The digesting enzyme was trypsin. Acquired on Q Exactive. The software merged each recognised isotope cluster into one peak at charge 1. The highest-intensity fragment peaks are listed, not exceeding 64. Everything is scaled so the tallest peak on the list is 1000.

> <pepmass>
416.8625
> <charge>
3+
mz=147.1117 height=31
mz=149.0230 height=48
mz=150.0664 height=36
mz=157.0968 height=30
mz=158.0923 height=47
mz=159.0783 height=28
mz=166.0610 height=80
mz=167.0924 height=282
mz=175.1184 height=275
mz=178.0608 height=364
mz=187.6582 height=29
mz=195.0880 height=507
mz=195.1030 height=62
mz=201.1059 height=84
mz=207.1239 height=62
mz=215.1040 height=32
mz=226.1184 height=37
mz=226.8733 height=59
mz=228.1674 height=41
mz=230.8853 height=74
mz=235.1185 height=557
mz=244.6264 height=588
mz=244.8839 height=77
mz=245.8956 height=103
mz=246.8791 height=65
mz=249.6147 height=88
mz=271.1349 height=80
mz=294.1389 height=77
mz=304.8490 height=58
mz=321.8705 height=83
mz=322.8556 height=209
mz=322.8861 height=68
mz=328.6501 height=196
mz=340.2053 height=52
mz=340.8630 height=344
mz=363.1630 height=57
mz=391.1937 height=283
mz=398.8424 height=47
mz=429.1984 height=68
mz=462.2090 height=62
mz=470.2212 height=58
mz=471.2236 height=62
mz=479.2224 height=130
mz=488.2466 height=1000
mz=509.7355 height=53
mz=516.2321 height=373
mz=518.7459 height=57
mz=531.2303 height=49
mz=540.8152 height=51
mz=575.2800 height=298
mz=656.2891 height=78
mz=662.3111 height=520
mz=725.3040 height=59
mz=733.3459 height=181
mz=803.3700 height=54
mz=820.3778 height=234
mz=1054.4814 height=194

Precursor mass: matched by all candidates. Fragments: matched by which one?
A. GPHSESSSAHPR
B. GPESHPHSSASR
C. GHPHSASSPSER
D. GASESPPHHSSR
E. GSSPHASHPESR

C

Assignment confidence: very high, 99%
Peak assignments: 158.0923 -> y1-NH3, 159.0783 -> internal SA, 167.0924 -> a2, 175.1184 -> y1, 195.0880 -> b2, 207.1239 -> internal HP-CO, 215.1040 -> b4²⁺, 235.1185 -> internal HP, 244.6264 -> y4²⁺, 249.6147 -> b5-H2O²⁺, 294.1389 -> b6²⁺, 328.6501 -> b7-H2O²⁺, 391.1937 -> y3, 429.1984 -> b4, 470.2212 -> y9-H2O²⁺, 471.2236 -> y4-NH3, 479.2224 -> y9²⁺, 488.2466 -> y4, 516.2321 -> b5, 518.7459 -> y10-H2O²⁺, 575.2800 -> y5, 656.2891 -> b7-H2O, 662.3111 -> y6, 733.3459 -> y7, 820.3778 -> y8, 1054.4814 -> y10